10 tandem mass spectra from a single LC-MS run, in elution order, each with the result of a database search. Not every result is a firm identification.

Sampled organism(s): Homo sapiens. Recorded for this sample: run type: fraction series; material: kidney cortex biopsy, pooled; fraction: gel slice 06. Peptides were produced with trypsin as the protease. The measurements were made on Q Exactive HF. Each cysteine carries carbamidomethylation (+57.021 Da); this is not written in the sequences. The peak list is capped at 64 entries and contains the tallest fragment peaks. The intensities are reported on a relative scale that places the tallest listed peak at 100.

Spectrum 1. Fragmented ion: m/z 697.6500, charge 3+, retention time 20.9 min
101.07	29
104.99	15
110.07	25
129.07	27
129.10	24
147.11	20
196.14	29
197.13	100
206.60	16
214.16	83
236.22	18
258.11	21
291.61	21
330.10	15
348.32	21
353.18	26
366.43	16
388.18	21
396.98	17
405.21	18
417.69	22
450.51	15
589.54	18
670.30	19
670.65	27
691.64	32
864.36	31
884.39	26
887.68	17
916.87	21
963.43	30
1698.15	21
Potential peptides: not identified
Observed mass: 2089.928 Da

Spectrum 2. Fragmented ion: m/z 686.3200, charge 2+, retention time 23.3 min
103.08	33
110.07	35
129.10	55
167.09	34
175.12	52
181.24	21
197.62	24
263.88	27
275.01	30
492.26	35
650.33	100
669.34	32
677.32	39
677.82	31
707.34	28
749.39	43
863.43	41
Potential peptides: no peptide assigned
Observed mass: 1370.625 Da

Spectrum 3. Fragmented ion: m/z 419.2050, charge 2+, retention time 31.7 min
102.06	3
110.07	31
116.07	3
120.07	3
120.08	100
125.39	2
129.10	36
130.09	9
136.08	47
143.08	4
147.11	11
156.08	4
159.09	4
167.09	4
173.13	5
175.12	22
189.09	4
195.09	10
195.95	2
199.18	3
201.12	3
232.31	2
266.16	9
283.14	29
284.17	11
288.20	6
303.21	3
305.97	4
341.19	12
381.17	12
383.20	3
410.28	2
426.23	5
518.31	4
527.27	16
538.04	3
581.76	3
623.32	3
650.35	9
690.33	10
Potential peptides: none found
Observed mass: 836.395 Da

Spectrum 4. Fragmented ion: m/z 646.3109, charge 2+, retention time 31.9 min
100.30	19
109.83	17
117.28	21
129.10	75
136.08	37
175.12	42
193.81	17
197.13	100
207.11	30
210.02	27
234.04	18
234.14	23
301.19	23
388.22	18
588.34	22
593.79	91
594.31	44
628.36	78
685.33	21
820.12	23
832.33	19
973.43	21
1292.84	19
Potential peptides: no peptide assigned
Observed mass: 1290.607 Da

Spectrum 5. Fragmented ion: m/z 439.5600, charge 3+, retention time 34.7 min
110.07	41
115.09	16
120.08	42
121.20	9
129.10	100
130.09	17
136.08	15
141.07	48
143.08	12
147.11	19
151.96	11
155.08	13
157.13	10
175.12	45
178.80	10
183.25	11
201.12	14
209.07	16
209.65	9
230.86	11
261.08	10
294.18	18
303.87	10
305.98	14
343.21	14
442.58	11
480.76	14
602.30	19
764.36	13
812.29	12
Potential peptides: unknown
Observed mass: 1315.658 Da

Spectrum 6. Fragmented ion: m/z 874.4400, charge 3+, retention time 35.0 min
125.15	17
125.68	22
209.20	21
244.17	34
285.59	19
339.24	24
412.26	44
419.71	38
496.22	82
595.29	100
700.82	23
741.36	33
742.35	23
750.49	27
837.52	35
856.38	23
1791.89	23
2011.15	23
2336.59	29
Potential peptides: unassigned
Observed mass: 2620.298 Da

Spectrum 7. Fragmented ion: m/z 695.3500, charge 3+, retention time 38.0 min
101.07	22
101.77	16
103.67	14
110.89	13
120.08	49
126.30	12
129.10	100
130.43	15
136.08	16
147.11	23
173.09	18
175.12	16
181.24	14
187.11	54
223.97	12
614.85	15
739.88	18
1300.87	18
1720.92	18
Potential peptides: unidentified
Observed mass: 2083.028 Da

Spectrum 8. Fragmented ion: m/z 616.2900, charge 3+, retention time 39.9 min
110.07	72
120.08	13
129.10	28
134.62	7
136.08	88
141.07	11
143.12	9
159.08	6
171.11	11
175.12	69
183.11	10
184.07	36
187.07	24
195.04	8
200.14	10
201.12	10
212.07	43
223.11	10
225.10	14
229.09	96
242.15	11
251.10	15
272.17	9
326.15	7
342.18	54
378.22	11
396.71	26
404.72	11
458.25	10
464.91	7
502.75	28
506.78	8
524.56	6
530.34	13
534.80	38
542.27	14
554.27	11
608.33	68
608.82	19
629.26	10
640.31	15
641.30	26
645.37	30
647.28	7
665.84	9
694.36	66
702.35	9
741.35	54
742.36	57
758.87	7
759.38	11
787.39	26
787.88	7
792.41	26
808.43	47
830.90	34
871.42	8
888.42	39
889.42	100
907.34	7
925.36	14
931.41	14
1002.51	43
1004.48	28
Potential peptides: none found
Observed mass: 1845.848 Da

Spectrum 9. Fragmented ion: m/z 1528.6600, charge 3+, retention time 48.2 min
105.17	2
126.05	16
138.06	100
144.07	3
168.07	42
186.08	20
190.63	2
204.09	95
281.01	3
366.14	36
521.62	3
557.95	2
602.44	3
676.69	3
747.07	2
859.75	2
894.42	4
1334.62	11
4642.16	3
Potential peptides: unassigned
Observed mass: 4582.958 Da

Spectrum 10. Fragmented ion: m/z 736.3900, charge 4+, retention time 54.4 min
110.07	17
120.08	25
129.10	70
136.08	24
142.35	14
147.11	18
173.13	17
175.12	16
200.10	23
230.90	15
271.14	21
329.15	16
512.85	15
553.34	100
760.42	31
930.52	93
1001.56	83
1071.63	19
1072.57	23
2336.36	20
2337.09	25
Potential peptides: no peptide assigned
Observed mass: 2941.531 Da